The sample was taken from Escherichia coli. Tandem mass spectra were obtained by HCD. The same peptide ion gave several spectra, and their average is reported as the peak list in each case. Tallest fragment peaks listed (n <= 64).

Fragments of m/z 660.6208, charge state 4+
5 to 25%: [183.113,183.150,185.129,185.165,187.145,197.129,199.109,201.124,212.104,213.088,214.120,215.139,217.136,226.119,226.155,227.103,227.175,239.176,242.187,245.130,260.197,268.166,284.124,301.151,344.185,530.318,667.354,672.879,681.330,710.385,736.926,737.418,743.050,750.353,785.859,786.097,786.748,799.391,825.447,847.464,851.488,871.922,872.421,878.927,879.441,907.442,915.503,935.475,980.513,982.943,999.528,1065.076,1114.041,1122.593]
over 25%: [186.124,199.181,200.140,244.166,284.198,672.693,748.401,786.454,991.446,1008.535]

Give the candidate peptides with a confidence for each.
VALLNIGEEEVKGLDSIRDASAVLK - confident

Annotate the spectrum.
y_19²⁺ 1008.54, y_15²⁺ 786.45, y_21³⁺ 748.40, y_19³⁺ 672.69, b_3 284.20, y_20³⁺ 710.39, y_22³⁺ 786.10, y_17²⁺ 915.50, y_2-H2O 242.19, y_13²⁺ 672.88, y_2 260.20, b_16-H2O²⁺ 825.45, y_20²⁺ 1065.08, y_14²⁺ 736.93, y_14²⁺ M+1 737.42, y_24³⁺ 847.46, y_19-H2O²⁺ 999.53